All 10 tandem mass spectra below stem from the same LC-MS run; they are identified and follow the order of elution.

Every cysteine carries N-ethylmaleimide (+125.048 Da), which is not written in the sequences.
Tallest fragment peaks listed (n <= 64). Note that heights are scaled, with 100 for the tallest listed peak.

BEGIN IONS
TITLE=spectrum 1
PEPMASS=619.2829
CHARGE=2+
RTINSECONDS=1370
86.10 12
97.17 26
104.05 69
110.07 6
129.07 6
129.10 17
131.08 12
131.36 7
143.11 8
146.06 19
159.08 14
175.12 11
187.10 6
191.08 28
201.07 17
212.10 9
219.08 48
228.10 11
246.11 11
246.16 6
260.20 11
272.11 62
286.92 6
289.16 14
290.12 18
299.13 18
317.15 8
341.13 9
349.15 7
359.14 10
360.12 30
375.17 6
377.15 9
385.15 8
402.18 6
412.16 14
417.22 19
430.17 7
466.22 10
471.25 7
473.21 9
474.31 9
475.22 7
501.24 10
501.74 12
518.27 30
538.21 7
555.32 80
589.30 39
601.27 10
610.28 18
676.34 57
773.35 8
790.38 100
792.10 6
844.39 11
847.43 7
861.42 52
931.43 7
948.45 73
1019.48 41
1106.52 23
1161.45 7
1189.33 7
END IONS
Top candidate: MSASANSATQNR (0.99)
Mods: none; Molecular formula: C46H80N18O20S
Peak labels: immonium M = 104.05, int. SA-CO = 131.08, int. SA = 159.08, y(1) = 175.12, a(2) = 191.08, b(2)-H2O = 201.07, b(2) = 219.08, int. SAS-H2O = 228.10, int. SAS = 246.11, b(3)-H2O = 272.11, y(2) = 289.16, b(3) = 290.12, int. SASA = 317.15, a(4) = 349.15, b(4)-H2O = 359.14, b(4) = 377.15, y(3) = 417.22, b(5)-H2O = 430.17, y(9)-NH3++ = 466.22, y(4)-NH3 = 501.24, y(10)-NH3++ = 501.74, y(4) = 518.27, y(5) = 589.30, precursor-H2O++ = 610.28, y(6) = 676.34, y(7)-NH3 = 773.35, y(7) = 790.38, y(8)-NH3 = 844.39, y(8) = 861.42, y(9)-NH3 = 931.43, y(9) = 948.45, y(10) = 1019.48, y(11) = 1106.52

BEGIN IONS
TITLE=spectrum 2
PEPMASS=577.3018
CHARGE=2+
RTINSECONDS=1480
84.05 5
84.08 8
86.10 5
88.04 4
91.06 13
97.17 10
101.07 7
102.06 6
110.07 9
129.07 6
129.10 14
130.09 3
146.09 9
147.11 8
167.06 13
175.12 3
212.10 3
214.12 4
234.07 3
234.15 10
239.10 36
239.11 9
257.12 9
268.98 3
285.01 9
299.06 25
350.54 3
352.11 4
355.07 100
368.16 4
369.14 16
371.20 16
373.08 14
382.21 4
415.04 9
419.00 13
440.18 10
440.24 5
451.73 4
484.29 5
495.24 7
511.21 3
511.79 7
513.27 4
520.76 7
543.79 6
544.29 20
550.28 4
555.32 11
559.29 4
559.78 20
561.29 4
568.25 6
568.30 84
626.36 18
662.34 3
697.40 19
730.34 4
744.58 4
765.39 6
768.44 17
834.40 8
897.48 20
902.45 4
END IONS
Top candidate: QQEAAAALHSK (0.99)
Mods: none; Molecular formula: C48H80N16O17
Peak labels: immonium E-H2O = 84.05, immonium K-NH3 = 84.08, immonium L/I = 86.10, a(1) = 101.07, immonium E = 102.06, immonium H = 110.07, y(1)-H2O = 129.10, y(1)-NH3 = 130.09, y(1) = 147.11, int. AAA = 214.12, y(2) = 234.15, b(2)-H2O = 239.11, b(2) = 257.12, b(3)-H2O = 368.16, b(3)-NH3 = 369.14, y(3) = 371.20, b(4)-NH3 = 440.18, y(9)-H2O++ = 440.24, b(9)-H2O++ = 451.73, y(4) = 484.29, b(10)-H2O++ = 495.24, b(5)-NH3 = 511.21, y(10)++ = 513.27, y(5) = 555.32, precursor-H2O++ = 568.30, y(6) = 626.36, y(7) = 697.40, b(8)-H2O = 765.39, y(8) = 768.44, y(9) = 897.48, b(9)-H2O = 902.45

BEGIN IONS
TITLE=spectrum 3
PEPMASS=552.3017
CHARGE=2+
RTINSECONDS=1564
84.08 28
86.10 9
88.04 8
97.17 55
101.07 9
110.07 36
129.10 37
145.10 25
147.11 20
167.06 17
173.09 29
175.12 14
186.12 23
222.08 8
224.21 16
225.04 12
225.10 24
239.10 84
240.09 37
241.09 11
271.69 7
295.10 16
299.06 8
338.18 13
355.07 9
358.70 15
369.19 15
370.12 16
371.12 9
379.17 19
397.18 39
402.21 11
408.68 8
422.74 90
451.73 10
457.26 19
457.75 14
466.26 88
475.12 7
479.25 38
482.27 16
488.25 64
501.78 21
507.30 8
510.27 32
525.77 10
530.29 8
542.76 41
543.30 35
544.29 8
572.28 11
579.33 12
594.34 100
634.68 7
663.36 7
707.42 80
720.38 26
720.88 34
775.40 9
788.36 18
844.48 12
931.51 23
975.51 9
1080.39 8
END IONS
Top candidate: TASHLSGFRK (0.99)
Mods: none; Molecular formula: C48H78N16O14
Peak labels: immonium K-NH3 = 84.08, immonium L/I = 86.10, immonium H = 110.07, y(1)-H2O = 129.10, a(2) = 145.10, y(1) = 147.11, b(2) = 173.09, int. SH = 225.10, int. SHL = 338.18, a(4) = 369.19, b(4)-H2O = 379.17, b(4) = 397.18, y(7)++ = 422.74, y(8)-H2O++ = 457.26, y(8)-NH3++ = 457.75, y(8)++ = 466.26, b(9)++ = 479.25, a(5) = 482.27, y(9)++ = 501.78, y(4) = 507.30, b(5) = 510.27, precursor-H2O++ = 543.30, y(5) = 594.34, y(6) = 707.42, y(7) = 844.48, y(8) = 931.51

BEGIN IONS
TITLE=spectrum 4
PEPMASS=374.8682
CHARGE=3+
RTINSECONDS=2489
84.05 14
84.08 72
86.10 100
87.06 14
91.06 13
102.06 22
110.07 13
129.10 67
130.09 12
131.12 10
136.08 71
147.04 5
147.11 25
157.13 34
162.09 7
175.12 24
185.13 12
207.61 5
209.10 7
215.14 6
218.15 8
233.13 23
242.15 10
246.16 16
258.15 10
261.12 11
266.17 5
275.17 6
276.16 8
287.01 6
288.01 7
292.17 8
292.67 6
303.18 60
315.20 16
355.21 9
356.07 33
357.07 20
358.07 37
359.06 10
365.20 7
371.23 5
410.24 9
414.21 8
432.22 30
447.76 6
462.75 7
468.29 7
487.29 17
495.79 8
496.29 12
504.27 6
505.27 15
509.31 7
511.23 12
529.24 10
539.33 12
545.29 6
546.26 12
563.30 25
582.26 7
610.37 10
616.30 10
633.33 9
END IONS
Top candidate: YKLTANEGAR (0.99)
Mods: none; Molecular formula: C48H79N15O16
Peak labels: immonium E-H2O = 84.05, immonium K-NH3 = 84.08, immonium L/I = 86.10, immonium N = 87.06, immonium E = 102.06, immonium Y = 136.08, y(1) = 175.12, y(4)-H2O++ = 207.61, y(2) = 246.16, b(2) = 292.17, y(3) = 303.18, y(4)-H2O = 414.21, y(4) = 432.22, y(5)-NH3 = 529.24, y(5) = 546.26

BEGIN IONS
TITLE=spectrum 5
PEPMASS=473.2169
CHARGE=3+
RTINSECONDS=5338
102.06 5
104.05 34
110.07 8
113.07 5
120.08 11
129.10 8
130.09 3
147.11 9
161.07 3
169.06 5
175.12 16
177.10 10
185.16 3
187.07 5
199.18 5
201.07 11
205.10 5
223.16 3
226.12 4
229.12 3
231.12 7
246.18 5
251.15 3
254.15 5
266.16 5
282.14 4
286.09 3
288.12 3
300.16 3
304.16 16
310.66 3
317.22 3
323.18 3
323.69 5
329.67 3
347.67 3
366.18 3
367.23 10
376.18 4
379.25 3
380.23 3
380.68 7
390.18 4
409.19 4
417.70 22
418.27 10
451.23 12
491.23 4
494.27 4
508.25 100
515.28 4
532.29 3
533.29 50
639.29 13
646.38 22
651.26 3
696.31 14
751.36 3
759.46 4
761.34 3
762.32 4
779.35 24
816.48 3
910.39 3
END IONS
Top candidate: KHIDCGMGFER (0.99)
Mods: only the fixed ones; Molecular formula: C60H92N18O18S2
Peak labels: immonium E = 102.06, immonium M = 104.05, immonium H = 110.07, immonium F = 120.08, y(1) = 175.12, int. GF-CO = 177.10, int. GF = 205.10, int. HI-CO = 223.16, y(3)++ = 226.12, int. ID = 229.12, int. HI = 251.15, b(2) = 266.16, int. CG = 286.09, y(2) = 304.16, int. HID = 366.18, b(3) = 379.25, b(6)++ = 390.18, y(3) = 451.23, y(4)-NH3 = 491.23, b(4) = 494.27, y(4) = 508.25, y(5) = 639.29, y(6) = 696.31, a(6) = 751.36, b(6)-H2O = 761.34, b(6)-NH3 = 762.32, b(6) = 779.35, b(7) = 910.39

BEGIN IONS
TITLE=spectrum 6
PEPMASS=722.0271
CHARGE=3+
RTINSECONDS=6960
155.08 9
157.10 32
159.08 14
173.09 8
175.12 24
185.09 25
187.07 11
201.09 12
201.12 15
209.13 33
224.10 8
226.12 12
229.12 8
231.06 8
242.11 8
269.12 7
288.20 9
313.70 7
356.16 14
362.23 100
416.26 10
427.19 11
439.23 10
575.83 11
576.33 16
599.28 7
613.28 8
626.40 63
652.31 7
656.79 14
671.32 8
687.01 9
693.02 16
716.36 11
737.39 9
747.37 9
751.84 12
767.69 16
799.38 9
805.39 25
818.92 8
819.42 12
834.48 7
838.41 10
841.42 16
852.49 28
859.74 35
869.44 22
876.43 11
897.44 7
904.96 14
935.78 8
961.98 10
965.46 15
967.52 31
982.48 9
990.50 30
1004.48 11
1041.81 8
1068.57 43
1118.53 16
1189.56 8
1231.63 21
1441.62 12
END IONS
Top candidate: SPGNATYNKYTDEPPIQLR (0.99)
Mods: none; Molecular formula: C95H146N26O32
Peak labels: int. PG = 155.08, a(2) = 157.10, int. AT = 173.09, y(1) = 175.12, b(2) = 185.09, b(3)-H2O = 224.10, b(3) = 242.11, int. PGN = 269.12, y(2) = 288.20, y(5)++ = 313.70, b(4) = 356.16, y(6)++ = 362.23, y(3) = 416.26, b(5) = 427.19, b(11)++ = 599.28, y(5) = 626.40, b(12)++ = 656.79, y(18)+++ = 693.02, y(12)++ = 737.39, y(13)++ = 818.92, y(13)++ isotope = 819.42, y(7)-H2O = 834.48, y(7) = 852.49, y(14)++ = 869.44, y(15)++ = 904.96, y(16)++ = 961.98, y(8) = 967.52, y(17)++ = 990.50, y(9) = 1068.57, y(10) = 1231.63, b(13) = 1441.62

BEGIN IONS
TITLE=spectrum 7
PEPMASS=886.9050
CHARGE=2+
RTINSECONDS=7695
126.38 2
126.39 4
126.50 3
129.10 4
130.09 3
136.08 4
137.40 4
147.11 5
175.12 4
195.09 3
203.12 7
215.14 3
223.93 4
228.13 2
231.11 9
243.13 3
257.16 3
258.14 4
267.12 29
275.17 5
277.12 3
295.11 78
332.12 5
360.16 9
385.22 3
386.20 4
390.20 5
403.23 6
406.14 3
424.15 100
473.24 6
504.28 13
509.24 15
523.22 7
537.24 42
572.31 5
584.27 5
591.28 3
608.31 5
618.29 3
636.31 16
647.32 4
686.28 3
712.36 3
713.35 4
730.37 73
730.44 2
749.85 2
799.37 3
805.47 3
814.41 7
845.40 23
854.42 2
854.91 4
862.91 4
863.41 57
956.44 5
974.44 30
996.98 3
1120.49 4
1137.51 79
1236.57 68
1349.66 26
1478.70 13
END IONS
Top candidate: M[+15.9949]FEIVYEDPETQQK (0.99)
Mods: oxidation on M1; Molecular formula: C78H117N17O28S
Peak labels: y(1)-H2O = 129.10, y(1)-NH3 = 130.09, immonium Y = 136.08, y(1) = 147.11, int. EI-CO = 215.14, b(2)-CH4SO = 231.11, int. EI = 243.13, y(2)-H2O = 257.16, y(2)-NH3 = 258.14, a(2) = 267.12, y(2) = 275.17, int. FE = 277.12, b(2) = 295.11, b(3)-CH4SO = 360.16, y(3)-H2O = 385.22, y(3)-NH3 = 386.20, int. FEI = 390.20, y(3) = 403.23, b(3)-H2O = 406.14, b(3) = 424.15, b(4)-CH4SO = 473.24, y(4) = 504.28, a(4) = 509.24, b(4) = 537.24, b(5)-CH4SO = 572.31, int. PETQQ = 584.27, a(5) = 608.31, b(5)-H2O = 618.29, b(5) = 636.31, y(6)-H2O = 712.36, y(6)-NH3 = 713.35, y(6) = 730.37, b(6) = 799.37, y(7) = 845.40, precursor-CH4SO++ = 854.91, y(8)-H2O = 956.44, y(8) = 974.44, y(9) = 1137.51, y(10) = 1236.57, y(11) = 1349.66, y(12) = 1478.70

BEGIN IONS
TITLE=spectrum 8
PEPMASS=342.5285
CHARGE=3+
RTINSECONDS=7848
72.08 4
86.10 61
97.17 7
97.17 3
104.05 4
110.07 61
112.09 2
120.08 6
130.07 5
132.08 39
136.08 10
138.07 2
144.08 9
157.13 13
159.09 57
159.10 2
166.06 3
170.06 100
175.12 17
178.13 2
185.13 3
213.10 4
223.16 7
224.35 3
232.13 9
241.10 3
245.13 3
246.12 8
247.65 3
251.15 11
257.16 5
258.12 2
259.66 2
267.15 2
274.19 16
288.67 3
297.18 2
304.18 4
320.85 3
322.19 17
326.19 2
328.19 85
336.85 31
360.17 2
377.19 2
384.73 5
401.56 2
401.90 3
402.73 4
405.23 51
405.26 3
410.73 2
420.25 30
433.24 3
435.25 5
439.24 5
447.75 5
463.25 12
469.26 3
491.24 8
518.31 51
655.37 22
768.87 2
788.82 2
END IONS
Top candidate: WALHIMVR (0.99)
Mods: none; Molecular formula: C48H76N14O9S
Peak labels: immonium V = 72.08, immonium L/I = 86.10, immonium M = 104.05, immonium H = 110.07, immonium R-NH3 = 112.09, int. AL-CO = 157.13, immonium W = 159.09, y(1) = 175.12, int. AL = 185.13, int. LH-CO = 223.16, int. IM = 245.13, int. LH = 251.15, y(2)-NH3 = 257.16, b(2) = 258.12, y(4)++ = 259.66, y(2) = 274.19, int. ALH = 322.19, y(5)++ = 328.19, precursor-NH3+++ = 336.85, y(6)++ = 384.73, y(3) = 405.23, y(7)++ = 420.25, y(4) = 518.31, y(5) = 655.37

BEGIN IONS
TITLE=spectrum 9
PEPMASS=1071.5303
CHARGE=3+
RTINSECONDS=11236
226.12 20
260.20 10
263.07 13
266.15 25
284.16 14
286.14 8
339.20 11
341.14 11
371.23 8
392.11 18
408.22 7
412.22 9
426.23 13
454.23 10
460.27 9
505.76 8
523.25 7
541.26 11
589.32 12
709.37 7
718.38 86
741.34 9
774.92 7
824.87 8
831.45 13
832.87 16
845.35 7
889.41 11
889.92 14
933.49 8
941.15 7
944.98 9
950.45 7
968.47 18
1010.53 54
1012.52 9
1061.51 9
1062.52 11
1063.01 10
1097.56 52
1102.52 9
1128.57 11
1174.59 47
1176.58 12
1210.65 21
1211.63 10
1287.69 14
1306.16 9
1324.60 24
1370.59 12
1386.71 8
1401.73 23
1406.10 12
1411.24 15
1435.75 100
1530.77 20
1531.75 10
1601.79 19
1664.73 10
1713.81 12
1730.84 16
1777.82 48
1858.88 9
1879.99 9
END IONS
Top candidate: DM[+15.9949]EPLGWIHTQPNELPQLSPQDITTHAK (0.90)
Mods: oxidation on M2; Molecular formula: C141H218N38O46S
Peak labels: int. QP = 226.12, b(2) = 263.07, int. LPQ = 339.20, int. PNE = 341.14, b(3) = 392.11, int. PQLS = 426.23, int. PNEL = 454.23, y(9)++ = 505.76, y(13)-H2O++ = 709.37, y(13)++ = 718.38, y(14)++ = 774.92, b(14)++ = 832.87, b(7) = 845.35, b(15)++ = 889.41, b(15)++ isotope = 889.92, y(25)+++ = 941.15, y(17)++ = 944.98, y(9) = 1010.53, y(10) = 1097.56, y(11) = 1210.65, y(23)++ = 1306.16, b(11) = 1324.60, y(25)++ = 1411.24, y(13) = 1435.75, b(14) = 1664.73, b(15) = 1777.82

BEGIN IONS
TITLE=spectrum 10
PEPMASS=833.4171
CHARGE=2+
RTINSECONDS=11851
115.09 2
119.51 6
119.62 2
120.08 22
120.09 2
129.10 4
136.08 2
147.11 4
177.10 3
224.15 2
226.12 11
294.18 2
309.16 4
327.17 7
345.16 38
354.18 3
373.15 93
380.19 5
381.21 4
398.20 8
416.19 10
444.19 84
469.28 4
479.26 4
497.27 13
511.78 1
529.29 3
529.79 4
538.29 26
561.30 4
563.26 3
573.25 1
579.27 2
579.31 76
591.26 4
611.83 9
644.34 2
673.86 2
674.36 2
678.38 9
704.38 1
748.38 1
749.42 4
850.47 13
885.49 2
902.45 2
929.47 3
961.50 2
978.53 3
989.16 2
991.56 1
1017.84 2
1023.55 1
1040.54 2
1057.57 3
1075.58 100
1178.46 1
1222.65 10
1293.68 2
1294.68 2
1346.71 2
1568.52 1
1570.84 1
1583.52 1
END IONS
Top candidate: [-17.0265]-QGGFAFPQTAVPTSFK (0.99)
Mods: cyclisation to pyroglutamate on the N-terminus; Molecular formula: C79H112N18O22
Peak labels: immonium F = 120.08, y(1)-H2O = 129.10, y(1) = 147.11, int. PQ = 226.12, y(2) = 294.18, int. PQT-H2O = 309.16, int. PQT = 327.17, a(4) = 345.16, b(4) = 373.15, y(3) = 381.21, int. PQTA = 398.20, a(5) = 416.19, b(5) = 444.19, int. PQTAV = 497.27, y(10)-H2O++ = 529.29, y(10)-NH3++ = 529.79, y(10)++ = 538.29, y(5)-H2O = 561.30, a(6) = 563.26, b(6)-H2O = 573.25, y(5) = 579.31, b(6) = 591.26, y(11)++ = 611.83, y(6) = 678.38, y(7) = 749.42, y(8) = 850.47, y(9)-NH3 = 961.50, y(9) = 978.53, y(10)-H2O = 1057.57, y(10) = 1075.58, y(11) = 1222.65, y(12) = 1293.68

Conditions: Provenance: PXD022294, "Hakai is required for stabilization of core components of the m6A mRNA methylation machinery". The sample derives from Drosophila melanogaster. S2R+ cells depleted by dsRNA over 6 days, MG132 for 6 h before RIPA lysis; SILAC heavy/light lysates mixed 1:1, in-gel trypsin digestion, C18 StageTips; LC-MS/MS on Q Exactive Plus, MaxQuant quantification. The peptides come from proteins digested with trypsin. Acquisition: HCD on Q Exactive Plus.